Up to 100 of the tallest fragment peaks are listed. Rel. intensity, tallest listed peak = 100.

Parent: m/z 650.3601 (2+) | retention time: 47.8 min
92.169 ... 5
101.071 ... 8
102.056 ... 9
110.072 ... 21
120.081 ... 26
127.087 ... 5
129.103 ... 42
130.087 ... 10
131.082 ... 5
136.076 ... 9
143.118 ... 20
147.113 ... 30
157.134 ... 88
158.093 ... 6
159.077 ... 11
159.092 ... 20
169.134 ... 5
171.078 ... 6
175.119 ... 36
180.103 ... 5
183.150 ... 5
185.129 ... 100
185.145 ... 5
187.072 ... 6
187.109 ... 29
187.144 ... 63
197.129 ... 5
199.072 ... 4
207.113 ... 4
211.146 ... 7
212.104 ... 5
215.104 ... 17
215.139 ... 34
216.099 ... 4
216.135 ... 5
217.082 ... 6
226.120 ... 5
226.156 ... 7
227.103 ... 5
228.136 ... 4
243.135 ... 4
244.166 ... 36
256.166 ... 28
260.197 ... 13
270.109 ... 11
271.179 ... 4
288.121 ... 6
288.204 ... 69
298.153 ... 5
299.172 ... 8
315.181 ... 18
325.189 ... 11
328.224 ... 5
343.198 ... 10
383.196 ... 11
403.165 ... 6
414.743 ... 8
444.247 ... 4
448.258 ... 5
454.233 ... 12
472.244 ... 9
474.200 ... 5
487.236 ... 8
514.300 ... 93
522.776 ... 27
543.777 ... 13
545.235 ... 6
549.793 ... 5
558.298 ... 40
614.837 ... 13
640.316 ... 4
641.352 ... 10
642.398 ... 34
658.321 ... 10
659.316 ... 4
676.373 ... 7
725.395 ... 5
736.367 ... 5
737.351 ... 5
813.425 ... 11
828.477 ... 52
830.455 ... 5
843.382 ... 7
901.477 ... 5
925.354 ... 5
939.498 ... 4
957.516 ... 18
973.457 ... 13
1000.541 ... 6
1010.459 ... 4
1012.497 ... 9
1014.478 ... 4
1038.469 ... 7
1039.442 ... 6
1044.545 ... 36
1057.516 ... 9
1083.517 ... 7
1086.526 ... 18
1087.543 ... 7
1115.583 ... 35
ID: ALASEWKPEIR (confidence 0.99)
Mods: none | Molecular formula: C59H94N16O17 | Intensity explained: 61% | Backbone bonds with an ion: 9 of 10 | Protein: Neural cell adhesion molecule 1 (Ncam1, P13595) | Location: 641-651 | Organism: Mus musculus | Stretches of unproven order: P8-E9
Fragment ions:
| m/z | ion |
|---|---|
| 185.129 | b2 |
| 514.300 | y4 |
| 157.134 | a2 |
| 288.204 | y2 |
| 828.477 | y6 |
| 558.298 | y9^2 |
| 175.119 | y1 |
| 1044.545 | y8 |
| 1115.583 | y9 |
| 215.139 | EI-28 internal |
| 642.398 | y5 |
| 256.166 | b3 |
| 522.776 | y8^2 |
| 159.092 | immonium W |
| 957.516 | y7 |
| 315.181 | WK internal |
| 614.837 | y10^2 |
| 454.233 | b5-18 |
| 270.109 | ASE-18 internal |
| 159.077 | AS internal |
| 325.189 | b4-18 |
| 641.352 | precursor-18^2 |
| 658.321 | b6 |
| 343.198 | b4 |
| 472.244 | b5 |
| 1012.497 | b9 |
| 102.056 | immonium E |
| 414.743 | y6^2 |
| 226.156 | KP internal |
| 288.121 | ASE internal |
| 158.093 | y1-17 |
| 217.082 | SE internal |
| 403.165 | SEW internal |
| 549.793 | y9-17^2 |
| 227.103 | PE internal |
| 131.082 | AS-28 internal |
| 474.200 | ASEW internal |
| 199.072 | SE-18 internal |
| 271.179 | y2-17 |
| 640.316 | b6-18 |
| 444.247 | a5 |
| 939.498 | y7-18 |
| 243.135 | EI internal |

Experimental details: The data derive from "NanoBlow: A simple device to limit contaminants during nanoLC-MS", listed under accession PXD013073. Sample from Mus musculus. Whole mouse brain lysed in SDC, reduced/alkylated, trypsin digested, HLB-SPE cleanup; Easy-nLC 1000 with 7 cm C18-AQ column, 12 or 120 min gradients, Q Exactive positive mode, top-15 DDA HCD. Conditions of this sample: material: brain tryptic digest; dose: 100 ng peptide injected. The proteins had been digested by trypsin. Fragmentation was carried out by HCD, with Q Exactive as the instrument.